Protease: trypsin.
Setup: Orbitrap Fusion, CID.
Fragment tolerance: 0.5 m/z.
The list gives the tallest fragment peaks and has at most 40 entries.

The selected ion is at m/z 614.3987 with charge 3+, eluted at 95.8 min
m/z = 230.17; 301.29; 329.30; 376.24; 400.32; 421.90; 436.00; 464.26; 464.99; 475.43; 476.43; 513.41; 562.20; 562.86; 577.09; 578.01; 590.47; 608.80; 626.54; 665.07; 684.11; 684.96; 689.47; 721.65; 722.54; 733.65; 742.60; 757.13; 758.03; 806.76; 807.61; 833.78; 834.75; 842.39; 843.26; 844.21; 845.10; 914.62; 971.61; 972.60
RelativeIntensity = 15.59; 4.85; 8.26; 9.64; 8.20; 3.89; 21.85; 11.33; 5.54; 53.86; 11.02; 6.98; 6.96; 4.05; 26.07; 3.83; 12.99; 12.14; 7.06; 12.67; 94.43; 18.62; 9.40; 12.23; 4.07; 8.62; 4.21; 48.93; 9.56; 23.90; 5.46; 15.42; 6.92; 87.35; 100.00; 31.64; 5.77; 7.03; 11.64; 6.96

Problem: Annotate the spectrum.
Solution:
* 684.11 = b9 2+
* 475.43 = y2
* 757.13 = y10 2+
* 577.09 = b7 2+
* 436.00 = b4 2+
* 590.47 = y3
* 665.07 = y8 2+
* 721.65 = y9 2+
* 608.80 = prec-H2O 3+
* 971.61 = y7
* 464.26 = b5 2+
* 476.43 = y2 13C
* 376.24 = y1
* 689.47 = y4
* 733.65 = b10 2+
* 329.30 = b1
* 400.32 = b2
* 626.54 = b8 2+
* 914.62 = y6
* 513.41 = b3
* 972.60 = y7 13C
* 301.29 = a1

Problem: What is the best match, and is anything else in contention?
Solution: (tmt)-VALK(tmt)GPQVDVK(tmt) [99%]

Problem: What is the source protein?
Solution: Protein AHNAK2 (AHNAK2, Q8IVF2), residues 1094 to 1104.

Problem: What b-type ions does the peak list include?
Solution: b1, b2, b3, b4, b5, b7, b8, b9 and b10.

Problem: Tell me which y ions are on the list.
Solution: y1, y2, y3, y4, y6, y7, y8, y9 and y10.

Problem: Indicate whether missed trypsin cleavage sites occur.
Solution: Number missed: 1, directly after K4.